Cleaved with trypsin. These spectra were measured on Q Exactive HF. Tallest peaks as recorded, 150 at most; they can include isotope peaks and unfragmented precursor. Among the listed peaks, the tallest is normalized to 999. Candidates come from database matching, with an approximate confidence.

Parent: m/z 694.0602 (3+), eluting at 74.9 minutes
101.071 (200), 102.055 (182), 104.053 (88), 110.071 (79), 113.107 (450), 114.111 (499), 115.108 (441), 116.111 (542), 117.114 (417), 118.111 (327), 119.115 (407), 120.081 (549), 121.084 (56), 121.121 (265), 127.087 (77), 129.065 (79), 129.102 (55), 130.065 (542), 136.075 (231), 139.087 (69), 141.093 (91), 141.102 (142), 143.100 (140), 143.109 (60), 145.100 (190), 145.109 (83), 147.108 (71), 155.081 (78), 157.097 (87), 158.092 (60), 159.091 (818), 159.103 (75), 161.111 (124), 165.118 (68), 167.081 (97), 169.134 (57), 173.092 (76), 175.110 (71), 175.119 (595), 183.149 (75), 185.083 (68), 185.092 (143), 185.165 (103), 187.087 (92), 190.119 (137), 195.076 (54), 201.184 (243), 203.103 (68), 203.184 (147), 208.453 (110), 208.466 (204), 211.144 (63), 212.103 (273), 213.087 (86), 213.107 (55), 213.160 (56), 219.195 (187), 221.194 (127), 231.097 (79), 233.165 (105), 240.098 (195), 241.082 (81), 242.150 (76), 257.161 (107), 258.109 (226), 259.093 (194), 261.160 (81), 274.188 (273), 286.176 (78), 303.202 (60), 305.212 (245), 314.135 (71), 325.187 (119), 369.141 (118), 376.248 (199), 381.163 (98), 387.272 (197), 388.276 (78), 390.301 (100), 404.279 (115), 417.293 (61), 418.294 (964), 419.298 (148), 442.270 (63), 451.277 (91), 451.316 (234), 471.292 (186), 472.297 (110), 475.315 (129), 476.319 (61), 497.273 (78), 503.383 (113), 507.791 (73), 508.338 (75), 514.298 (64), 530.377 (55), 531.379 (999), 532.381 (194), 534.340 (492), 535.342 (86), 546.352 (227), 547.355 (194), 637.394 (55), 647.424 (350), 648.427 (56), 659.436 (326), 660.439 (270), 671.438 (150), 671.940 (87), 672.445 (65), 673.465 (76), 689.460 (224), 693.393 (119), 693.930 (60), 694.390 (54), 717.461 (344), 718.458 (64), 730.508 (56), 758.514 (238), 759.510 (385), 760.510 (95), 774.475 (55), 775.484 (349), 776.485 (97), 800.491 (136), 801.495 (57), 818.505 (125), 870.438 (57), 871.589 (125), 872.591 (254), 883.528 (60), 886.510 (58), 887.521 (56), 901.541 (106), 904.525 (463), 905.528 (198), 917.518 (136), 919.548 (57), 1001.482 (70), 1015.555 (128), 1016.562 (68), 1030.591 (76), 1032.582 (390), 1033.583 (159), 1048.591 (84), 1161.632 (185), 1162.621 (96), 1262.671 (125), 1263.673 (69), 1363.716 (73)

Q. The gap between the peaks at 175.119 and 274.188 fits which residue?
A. They sit 99.069 apart, and that matches valine (V) (residue mass 99.068).

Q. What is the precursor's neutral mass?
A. Taking the proton mass 1.00728 off the m/z and then multiplying by 3 gives 2079.159 Da.

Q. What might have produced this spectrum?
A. (itraq8)-LLWTTEQEQLFIVR
Chance of being right: 0.99

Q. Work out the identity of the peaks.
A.
101.071	immonium Q
102.055	immonium E
113.107	tag reporter
114.111	tag reporter
115.108	tag reporter
116.111	tag reporter
117.114	tag reporter
118.111	tag reporter
119.115	tag reporter
121.121	tag reporter
158.092	y1-NH3
159.091	immonium W
175.119	y1
185.092	internal-TT-H2O
185.165	internal-IV-CO
203.103	internal-TT
213.087	internal-TE-H2O
213.160	internal-IV
231.097	internal-TE
233.165	internal-LF-CO
240.098	internal-EQ-H2O
242.150	internal-QL
257.161	y2-NH3
258.109	internal-EQ
261.160	internal-LF
274.188	y2
305.212	cleaved tag
387.272	y3
388.276	y3 M+1
390.301	a1
418.294	b1
419.298	b1 M+1
503.383	a2
507.791	y8-H2O++
531.379	b2
532.381	b2 M+1
534.340	y4
535.342	y4 M+1
647.424	y5
648.427	y5 M+1
689.460	a3
717.461	b3
718.458	b3 M+1
775.484	y6
776.485	y6 M+1
800.491	b4-H2O
801.495	b4-H2O M+1
818.505	b4
886.510	y7-H2O
887.521	y7-H2O M+1
901.541	b5-H2O
904.525	y7
905.528	y7 M+1
919.548	b5
1015.555	y8-NH3
1016.562	y8-NH3 M+1
1030.591	b6-H2O
1032.582	y8
1033.583	y8 M+1
1048.591	b6
1161.632	y9
1262.671	y10
1263.673	y10 M+1
1363.716	y11